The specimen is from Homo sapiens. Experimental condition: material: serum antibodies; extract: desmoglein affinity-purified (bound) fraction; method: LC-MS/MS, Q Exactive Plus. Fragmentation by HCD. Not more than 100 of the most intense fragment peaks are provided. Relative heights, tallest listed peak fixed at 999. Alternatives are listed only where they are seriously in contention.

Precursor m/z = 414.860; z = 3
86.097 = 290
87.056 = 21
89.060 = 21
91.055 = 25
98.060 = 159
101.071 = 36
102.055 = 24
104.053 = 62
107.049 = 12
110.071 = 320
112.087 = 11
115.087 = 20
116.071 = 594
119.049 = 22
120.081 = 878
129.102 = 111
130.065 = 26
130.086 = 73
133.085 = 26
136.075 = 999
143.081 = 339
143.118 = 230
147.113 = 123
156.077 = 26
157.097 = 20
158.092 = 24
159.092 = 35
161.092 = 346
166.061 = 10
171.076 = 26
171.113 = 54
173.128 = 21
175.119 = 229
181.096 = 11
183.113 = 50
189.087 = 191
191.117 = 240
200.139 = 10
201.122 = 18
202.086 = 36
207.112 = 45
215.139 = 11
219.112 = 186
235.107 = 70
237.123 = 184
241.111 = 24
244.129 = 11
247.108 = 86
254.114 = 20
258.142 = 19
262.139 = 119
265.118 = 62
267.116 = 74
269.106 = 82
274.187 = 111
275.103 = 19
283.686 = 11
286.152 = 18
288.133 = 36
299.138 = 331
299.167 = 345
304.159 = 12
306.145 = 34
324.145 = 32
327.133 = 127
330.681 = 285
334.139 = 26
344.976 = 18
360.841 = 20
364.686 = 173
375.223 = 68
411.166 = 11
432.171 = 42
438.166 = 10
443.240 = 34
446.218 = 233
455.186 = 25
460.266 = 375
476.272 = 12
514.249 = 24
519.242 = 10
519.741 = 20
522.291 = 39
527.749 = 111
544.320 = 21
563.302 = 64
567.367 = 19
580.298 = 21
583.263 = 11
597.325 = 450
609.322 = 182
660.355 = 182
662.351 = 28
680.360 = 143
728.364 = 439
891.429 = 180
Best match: TSYYMHWVR
P(correct): 90%
Modifications: none
Elemental formula: C58H79N15O14S
Matched intensity: 49%
Bond coverage: 7 of 8
Neutral mass: 1241.558 Da
Order not shown by the fragments: T1-S2
Identified fragments: 175.119: y1 | 274.187: y2 | 460.266: y3 | 597.325: y4 | 299.167: y4++ | 728.364: y5 | 364.686: y5++ | 891.429: y6 | 446.218: y6++ | 527.749: y7++ | 189.087: b2 | 158.092: y1-NH3 | 443.240: y3-NH3 | 580.298: y4-NH3 | 171.076: b2-H2O | 334.139: b3-H2O | 161.092: a2 | 241.111: MH-CO internal | 269.106: MH internal | 286.152: WV internal | 299.138: YY-CO internal | 324.145: HW internal | 327.133: YY internal | 432.171: YMH internal | 455.186: MHW internal | 104.053: immonium M | 110.071: immonium H | 112.087: immonium R-NH3 | 136.075: immonium Y | 159.092: immonium W